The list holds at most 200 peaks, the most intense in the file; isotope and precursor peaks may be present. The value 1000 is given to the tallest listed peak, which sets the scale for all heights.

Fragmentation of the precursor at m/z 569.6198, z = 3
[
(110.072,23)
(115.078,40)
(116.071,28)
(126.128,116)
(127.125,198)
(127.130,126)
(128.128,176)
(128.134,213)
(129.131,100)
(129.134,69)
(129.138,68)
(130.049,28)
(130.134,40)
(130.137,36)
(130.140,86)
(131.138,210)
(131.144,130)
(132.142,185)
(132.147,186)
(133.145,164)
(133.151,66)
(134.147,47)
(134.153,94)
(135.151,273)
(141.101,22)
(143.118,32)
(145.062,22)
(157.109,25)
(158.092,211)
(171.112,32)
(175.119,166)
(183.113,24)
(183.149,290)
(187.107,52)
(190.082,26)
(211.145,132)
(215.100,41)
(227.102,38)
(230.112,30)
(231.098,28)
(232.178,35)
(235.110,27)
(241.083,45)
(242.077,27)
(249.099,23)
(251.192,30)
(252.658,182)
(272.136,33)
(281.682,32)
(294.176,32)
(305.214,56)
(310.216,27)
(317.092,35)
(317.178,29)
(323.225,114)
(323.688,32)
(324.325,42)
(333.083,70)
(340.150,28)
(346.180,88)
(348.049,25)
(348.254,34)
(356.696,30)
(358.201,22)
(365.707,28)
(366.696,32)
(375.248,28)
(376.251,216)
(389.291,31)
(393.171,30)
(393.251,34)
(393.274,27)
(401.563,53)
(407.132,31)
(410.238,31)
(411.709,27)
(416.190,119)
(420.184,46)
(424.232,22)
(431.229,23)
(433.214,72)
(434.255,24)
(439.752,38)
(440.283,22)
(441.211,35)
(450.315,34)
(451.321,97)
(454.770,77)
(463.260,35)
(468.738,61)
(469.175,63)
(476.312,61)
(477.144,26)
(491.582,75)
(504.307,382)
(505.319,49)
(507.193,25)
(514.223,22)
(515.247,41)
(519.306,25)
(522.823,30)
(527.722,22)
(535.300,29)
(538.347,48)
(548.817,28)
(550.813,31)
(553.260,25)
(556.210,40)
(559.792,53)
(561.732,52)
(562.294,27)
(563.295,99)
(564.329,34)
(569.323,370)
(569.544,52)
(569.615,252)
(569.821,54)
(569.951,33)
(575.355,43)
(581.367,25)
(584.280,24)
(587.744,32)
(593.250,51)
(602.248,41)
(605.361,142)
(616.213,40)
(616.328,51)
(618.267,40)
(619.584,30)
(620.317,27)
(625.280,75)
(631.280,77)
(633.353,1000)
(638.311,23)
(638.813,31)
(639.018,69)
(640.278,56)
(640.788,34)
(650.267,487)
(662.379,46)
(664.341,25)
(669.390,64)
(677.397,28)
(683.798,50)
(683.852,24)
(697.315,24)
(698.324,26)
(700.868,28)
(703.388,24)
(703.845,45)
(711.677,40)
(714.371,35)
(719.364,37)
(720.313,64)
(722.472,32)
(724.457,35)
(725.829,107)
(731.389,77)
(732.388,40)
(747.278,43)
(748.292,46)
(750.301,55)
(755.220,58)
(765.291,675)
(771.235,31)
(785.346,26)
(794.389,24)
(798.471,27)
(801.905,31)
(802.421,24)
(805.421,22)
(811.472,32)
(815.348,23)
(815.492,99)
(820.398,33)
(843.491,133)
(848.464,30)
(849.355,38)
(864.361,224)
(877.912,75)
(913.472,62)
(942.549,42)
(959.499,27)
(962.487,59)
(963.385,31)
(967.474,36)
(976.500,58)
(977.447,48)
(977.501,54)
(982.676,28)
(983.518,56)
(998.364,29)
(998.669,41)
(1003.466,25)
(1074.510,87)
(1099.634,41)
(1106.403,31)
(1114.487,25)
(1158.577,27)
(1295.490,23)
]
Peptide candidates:
- (tmtpro)-AQEPLVDGC(cam)SGGGR - 0.99
PTMs: a TMTpro tag on the N-terminus and carbamidomethylation on C9 | Mass error: -0.1 ppm | Bonds covered: 11 of 13 | Protein match: Endoplasmic reticulum metallopeptidase 1 (ERMP1, Q7Z2K6) | Neutral mass: 1705.838 Da
Marked peaks:
* 633.353 = b(3)
* 765.291 = y(8)
* 650.267 = y(7)
* 504.307 = b(2)
* 183.149 = internal PL-CO
* 135.151 = reporter ion
* 864.361 = y(9)
* 376.251 = b(1)
* 128.134 = reporter ion
* 158.092 = y(1)-NH3
* 131.138 = reporter ion
* 127.125 = reporter ion
* 132.147 = reporter ion
* 132.142 = reporter ion
* 128.128 = reporter ion
* 175.119 = y(1)
* 133.145 = reporter ion
* 605.361 = a(3)
* 843.491 = b(5)
* 211.145 = internal PL
* 131.144 = reporter ion
* 127.130 = reporter ion
* 416.190 = y(5)-NH3
* 126.128 = reporter ion
* 129.131 = reporter ion
* 815.492 = a(5)
* 134.153 = reporter ion
* 346.180 = y(4)
* 1074.510 = y(11)
* 130.140 = reporter ion
* 433.214 = y(5)
* 333.083 = internal DGC(cam)
* 129.134 = reporter ion
* 129.138 = reporter ion
* 133.151 = reporter ion
* 476.312 = a(2)
* 305.214 = whole tag
* 187.107 = internal VD-CO
* 593.250 = y(6)
* 616.328 = b(3)-NH3
* 977.447 = y(10)
* 134.147 = reporter ion
* 747.278 = y(8)-H2O
* 942.549 = b(6)
* 215.100 = internal VD
* 130.134 = reporter ion
* 227.102 = internal EP
* 130.137 = reporter ion
* 348.254 = a(1)
* 272.136 = y(3)-NH3
* 157.109 = y(1)-H2O
* 145.062 = internal SG

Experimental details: The sample comes from Homo sapiens. Conditions of this sample: run type: fraction series; material: spinal cord tissue; extract: high-pH reversed-phase peptide fraction; fraction: 43. Peptides were produced with trypsin as the protease. Acquisition: HCD on Orbitrap Astral.